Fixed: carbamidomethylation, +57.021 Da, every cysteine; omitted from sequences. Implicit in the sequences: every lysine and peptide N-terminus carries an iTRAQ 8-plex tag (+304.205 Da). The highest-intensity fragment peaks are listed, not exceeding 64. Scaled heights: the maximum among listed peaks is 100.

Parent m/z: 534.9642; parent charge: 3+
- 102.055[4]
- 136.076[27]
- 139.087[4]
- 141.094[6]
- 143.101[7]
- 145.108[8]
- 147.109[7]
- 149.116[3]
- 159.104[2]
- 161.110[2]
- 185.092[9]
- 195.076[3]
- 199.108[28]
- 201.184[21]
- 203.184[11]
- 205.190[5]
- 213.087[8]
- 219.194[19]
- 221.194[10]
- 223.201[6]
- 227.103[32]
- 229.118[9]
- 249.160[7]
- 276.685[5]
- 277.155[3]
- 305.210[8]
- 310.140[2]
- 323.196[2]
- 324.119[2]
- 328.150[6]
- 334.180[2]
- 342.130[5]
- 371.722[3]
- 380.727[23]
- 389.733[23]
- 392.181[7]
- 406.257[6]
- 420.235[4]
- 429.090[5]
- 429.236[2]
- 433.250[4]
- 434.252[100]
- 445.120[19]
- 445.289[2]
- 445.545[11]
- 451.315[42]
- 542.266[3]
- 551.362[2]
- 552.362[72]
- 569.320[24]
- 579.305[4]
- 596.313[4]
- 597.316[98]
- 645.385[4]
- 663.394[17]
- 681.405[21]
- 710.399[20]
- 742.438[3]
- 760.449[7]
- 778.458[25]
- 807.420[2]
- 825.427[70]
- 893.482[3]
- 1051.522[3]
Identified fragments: b1 = 434.252; b2 = 597.316; y2 = 552.362; b4 = 825.427; y1 = 451.315; PE internal = 227.103; PE-CO internal = 199.108; imm. Y = 136.076; y4 = 778.458; a2 = 569.320; y4^2+ = 389.733; y4-H2O^2+ = 380.727; y3 = 681.405; b3 = 710.399; y3-H2O = 663.394; DP-CO internal = 185.092; ID internal = 229.118; DP internal = 213.087; tag ion = 305.210; y4-H2O = 760.449; YID internal = 392.181; YI-CO internal = 249.160; PET internal = 328.150; a1 = 406.257; DPE internal = 342.130; y2^2+ = 276.685; imm. E = 102.055; b2-H2O = 579.305; YI internal = 277.155; y5 = 893.482; b6 = 1051.522; PET-H2O internal = 310.140; b4-H2O = 807.420; DPE-H2O internal = 324.119
Candidate: EYIDPETK
Posterior probability: 0.99
Alternatives: none in contention
Formula: C58[13C]14H115N15[15N]2O23; Bonds covered: 7 of 7; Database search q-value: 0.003; Precursor neutral mass: 1601.871 Da; Residues whose order the peaks leave open: none

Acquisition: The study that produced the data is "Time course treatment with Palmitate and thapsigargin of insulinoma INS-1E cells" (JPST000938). Biological source: Rattus rattus. The sample was digested using trypsin. Fragmentation: HCD; instrument: LTQ Orbitrap Velos.